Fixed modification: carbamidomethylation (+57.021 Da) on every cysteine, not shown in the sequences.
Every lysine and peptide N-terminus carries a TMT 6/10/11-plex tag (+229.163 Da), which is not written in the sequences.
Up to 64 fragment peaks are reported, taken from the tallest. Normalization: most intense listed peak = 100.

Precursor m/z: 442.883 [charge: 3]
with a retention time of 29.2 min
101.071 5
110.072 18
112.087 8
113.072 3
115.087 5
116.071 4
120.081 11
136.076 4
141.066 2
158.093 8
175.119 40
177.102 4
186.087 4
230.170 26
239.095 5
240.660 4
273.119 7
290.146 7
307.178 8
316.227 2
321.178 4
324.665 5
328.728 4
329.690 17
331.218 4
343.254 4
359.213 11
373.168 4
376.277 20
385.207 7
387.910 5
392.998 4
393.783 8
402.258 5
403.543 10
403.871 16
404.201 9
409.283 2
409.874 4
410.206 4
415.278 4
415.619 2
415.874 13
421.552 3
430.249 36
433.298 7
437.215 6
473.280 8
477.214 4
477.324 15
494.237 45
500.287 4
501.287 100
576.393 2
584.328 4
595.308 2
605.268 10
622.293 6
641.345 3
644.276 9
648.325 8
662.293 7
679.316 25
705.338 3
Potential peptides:
#1 EAAM(ox)GQGFDR 99%
Mods: oxidation on M4 | Elemental formula: C52[13C]4H88N15[15N]O19S | Calculated monoisotopic mass: 1325.6237 Da | Intensity explained: 61% | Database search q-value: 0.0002 | Protein match: Carnitine O-palmitoyltransferase 2, mitochondrial (Cpt2, P52825) | Protein positions: 545-554 | Taxon: Mus musculus | Neutral mass: 1325.627 Da
Annotation: 175.119: y1, 290.146: y2, 437.215: y3, 494.237: y4, 622.293: y5, 679.316: y6, 359.213: b1, 430.249: b2, 501.287: b3, 648.325: b4, 705.338: b5, 158.093: y1-NH3, 273.119: y2-NH3, 477.214: y4-NH3, 605.268: y5-NH3, 662.293: y6-NH3, 584.328: b4-CH4SO, 641.345: b5-CH4SO, 331.218: a1, 402.258: a2, 421.552: prec-CH4SO³⁺, 186.087: internal GQ, 101.071: imm(Q), 112.087: imm(R-NH3), 120.081: imm(F), 230.170: cleaved tag

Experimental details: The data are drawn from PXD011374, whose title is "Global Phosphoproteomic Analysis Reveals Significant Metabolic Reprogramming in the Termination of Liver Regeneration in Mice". The biological material was derived from Mus musculus. Recorded for this sample: material: liver; extract: phosphopeptides (IMAC enrichment). Enzymatic digestion was performed using trypsin. The instrument was Q Exactive Plus, and the fragmentation method was HCD.